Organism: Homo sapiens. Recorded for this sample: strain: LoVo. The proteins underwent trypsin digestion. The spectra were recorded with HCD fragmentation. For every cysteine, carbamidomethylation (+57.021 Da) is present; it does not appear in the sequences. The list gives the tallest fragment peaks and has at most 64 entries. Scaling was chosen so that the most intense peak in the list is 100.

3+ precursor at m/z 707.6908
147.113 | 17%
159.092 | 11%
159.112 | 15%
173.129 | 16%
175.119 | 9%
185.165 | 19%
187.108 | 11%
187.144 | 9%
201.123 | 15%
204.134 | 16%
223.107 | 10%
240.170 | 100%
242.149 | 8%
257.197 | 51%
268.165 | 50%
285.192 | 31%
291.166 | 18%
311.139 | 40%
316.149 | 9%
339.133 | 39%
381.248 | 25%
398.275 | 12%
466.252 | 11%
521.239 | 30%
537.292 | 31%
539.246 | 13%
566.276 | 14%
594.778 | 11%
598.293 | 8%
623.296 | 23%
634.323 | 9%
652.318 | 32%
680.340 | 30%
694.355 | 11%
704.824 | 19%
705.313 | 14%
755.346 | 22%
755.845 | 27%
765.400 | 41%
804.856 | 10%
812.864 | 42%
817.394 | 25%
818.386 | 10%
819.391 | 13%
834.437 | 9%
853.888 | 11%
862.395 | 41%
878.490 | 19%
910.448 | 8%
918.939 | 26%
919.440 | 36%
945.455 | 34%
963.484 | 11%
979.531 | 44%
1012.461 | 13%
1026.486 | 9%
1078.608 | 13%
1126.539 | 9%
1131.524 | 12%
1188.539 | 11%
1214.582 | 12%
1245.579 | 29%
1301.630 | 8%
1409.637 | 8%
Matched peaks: 147.113 (y1); 204.134 (y2); 291.166 (y3); 680.340 (y8); 817.394 (y9); 945.455 (y11); 1131.524 (y12); 566.276 (y12++); 1188.539 (y13); 594.778 (y13++); 1245.579 (y14); 623.296 (y14++); 704.824 (y15++); 755.346 (y16++); 812.864 (y17++); 862.395 (y18++); 918.939 (y19++); 285.192 (b2); 398.275 (b3); 187.108 (y2-NH3); 853.888 (y18-NH3++); 268.165 (b2-NH3); 381.248 (b3-NH3); 240.170 (b4-H2O++); 257.197 (a2); 316.149 (int VDT); 159.092 (immonium W); 755.845 (y16++ isotope); 919.440 (y19++ isotope)
Assignment: [+43.0058]-KIIVDTYGGWGAHGGGAFSGK
Est. probability: 98%
Other possibilities: n/a
PTMs: carbamylation on the N-terminus
Error: +3.1 ppm
Intensity explained: 57%
Measured neutral mass: 2120.051 Da
Order taken from the database: K1-I2, G11-A12, G14-F18